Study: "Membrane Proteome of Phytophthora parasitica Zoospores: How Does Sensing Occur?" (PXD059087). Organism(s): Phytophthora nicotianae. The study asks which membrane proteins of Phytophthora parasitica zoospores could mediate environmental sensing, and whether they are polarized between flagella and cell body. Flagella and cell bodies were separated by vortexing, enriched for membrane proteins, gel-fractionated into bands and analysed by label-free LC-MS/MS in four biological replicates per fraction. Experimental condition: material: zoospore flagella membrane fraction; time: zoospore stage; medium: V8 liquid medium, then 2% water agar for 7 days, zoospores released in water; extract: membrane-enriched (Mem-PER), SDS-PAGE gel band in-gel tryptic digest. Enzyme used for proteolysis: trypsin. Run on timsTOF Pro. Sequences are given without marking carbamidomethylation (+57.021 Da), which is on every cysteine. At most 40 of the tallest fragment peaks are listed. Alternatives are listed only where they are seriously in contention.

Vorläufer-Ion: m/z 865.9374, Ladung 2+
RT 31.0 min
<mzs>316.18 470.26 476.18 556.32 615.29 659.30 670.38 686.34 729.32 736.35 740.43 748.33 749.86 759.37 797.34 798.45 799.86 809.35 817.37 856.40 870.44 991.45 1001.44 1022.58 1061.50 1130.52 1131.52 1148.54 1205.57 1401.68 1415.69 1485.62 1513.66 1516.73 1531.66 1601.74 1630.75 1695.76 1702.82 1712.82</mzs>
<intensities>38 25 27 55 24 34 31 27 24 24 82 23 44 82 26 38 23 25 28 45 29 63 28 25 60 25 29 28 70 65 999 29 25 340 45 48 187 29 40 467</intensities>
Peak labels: y5 (556.32), y10 (1061.50), y11 (1148.54), y12 (1205.57), y14 (1415.69), y15 (1516.73), b3 (316.18), b7 (670.38), b9 (798.45), y11-18 (1130.52), y11-17 (1131.52), y15-18^2 (749.86)
Best hit: TLTPIGSGADFDPNGLR
Assignment confidence: 90%
Monoisotopic mass: 1729.8635 Da
Mass error: -1.9 ppm
Backbone bonds with an ion: 7 of 16
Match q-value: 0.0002
From protein: PLAC8 family protein (AM587_10011459, W2I7Y2)
Protein's organism: Phytophthora nicotianae
Neutral mass: 1729.860 Da